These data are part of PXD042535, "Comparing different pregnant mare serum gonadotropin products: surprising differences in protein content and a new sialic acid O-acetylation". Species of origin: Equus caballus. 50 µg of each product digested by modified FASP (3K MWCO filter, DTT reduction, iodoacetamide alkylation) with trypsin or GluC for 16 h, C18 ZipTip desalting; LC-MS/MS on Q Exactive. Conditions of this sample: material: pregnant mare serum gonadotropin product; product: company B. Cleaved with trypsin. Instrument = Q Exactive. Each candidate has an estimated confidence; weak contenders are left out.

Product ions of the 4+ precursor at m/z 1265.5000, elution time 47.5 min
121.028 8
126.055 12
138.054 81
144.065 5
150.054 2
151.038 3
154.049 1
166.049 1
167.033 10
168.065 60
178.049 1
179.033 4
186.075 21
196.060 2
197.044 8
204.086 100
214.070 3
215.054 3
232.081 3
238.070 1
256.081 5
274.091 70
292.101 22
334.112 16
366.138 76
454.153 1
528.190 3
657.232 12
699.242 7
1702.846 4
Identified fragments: -
Interpretation: none found
Observed mass: 5057.971 Da